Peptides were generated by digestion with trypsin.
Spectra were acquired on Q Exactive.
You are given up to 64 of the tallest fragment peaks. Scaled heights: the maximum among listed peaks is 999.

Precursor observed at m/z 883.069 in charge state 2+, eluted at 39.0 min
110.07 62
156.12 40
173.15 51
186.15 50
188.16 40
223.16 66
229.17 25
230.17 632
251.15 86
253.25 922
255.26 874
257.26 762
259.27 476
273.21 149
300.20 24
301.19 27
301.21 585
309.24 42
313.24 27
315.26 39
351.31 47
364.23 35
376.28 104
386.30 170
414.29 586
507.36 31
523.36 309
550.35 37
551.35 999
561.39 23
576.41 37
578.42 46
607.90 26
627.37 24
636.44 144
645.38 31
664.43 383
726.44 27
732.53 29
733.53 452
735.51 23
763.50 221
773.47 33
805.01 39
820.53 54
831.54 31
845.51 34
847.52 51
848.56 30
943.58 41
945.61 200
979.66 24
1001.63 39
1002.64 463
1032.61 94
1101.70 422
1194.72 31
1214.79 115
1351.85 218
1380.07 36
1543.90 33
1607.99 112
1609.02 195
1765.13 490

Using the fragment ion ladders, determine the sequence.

From precursor m/z 883.069 and charge 2+, the neutral mass comes to 1764.123 Da.

In the y series, reading runs from the C-terminus and begins at water plus a proton (19.018):
y1 376.28: +357.26 = K(+229.16)
y2 733.53: +357.25 = K(+229.16)
y3 848.56: +115.03 = D
y4 945.61: +97.05 = P
y5 1002.64: +57.03 = G
y6 1101.70: +99.06 = V
y7 1214.79: +113.09 = L/I
y8 1351.85: +137.06 = H
Delta mass, final y ion to intact peptide (MH+): 413.28 = tentatively A + L/I, after taking off the terminal +229.16, order unknown

b ladder (N-terminus first), start = proton (1.007):
b1 301.21: +300.20 = A with the terminal +229.16
b2 414.29: +113.08 = L/I
b3 551.35: +137.06 = H
b4 664.43: +113.08 = L/I
b5 763.50: +99.07 = V
b6 820.53: +57.03 = G
b8 1032.61: +212.08 = tentatively D + P, order unknown
From the end of the b ladder to the whole peptide (MH+, less water): 714.51 = a gap consistent with K(+229.16) + K(+229.16)

Peptide matched to the spectrum: (tmt)-ALHIVGPDK(tmt)K(tmt), computed mass 1764.123 Da. The mass differences alone cannot distinguish L from I.

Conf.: 0.99
Matched peaks: 110.07 is immonium H | 223.16 is internal-LH-CO | 230.17 is cleaved tag | 251.15 is internal-LH | 273.21 is a1 | 301.21 is b1 | 364.23 is internal-LHI | 376.28 is y1 | 386.30 is a2 | 414.29 is b2 | 523.36 is a3 | 551.35 is b3 | 607.90 is y7++ | 627.37 is internal-GPDK(tmt) | 636.44 is a4 | 664.43 is b4 | 733.53 is y2 | 735.51 is a5 | 763.50 is b5 | 820.53 is b6 | 831.54 is y3-NH3 | 848.56 is y3 | 945.61 is y4 | 1002.64 is y5 | 1032.61 is b8 | 1101.70 is y6 | 1214.79 is y7 | 1351.85 is y8 | 1765.13 is prec